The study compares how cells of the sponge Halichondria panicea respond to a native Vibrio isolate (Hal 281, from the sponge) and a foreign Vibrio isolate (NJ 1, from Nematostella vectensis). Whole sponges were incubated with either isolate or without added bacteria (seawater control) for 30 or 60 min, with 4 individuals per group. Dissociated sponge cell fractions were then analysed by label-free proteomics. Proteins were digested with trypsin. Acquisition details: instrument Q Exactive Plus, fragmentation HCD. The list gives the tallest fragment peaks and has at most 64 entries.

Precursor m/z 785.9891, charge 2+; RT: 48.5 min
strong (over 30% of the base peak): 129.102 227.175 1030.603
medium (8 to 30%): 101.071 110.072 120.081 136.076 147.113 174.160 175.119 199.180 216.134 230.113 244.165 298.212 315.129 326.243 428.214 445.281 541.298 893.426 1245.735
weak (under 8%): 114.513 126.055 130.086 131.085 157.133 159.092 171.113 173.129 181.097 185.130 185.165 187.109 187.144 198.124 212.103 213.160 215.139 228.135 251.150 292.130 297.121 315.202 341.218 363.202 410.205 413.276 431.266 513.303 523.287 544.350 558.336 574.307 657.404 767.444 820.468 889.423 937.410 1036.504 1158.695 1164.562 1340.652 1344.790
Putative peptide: ILVSKPLYVALAQR
Confidence in the match: 0.99
Modifications: none | Formula: C74H127N19O18 | Calculated mass: 1569.9606 Da | Error: +1.9 ppm | Intensity explained: 38% | Bond coverage: 8 of 13 | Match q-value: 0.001 | Stretches of unproven order: P6-L7, A10-Q13
Fragment assignments:
- y_1, 175.119
- y_5, 558.336
- y_6, 657.404
- y_7, 820.468
- y_9, 1030.603
- y_10, 1158.695
- y_11, 1245.735
- y_12, 1344.790
- b_2, 227.175
- b_3, 326.243
- b_4, 413.276
- a_2, 199.180
- internal VSK, 315.202
- immonium Q, 101.071
- immonium Y, 136.076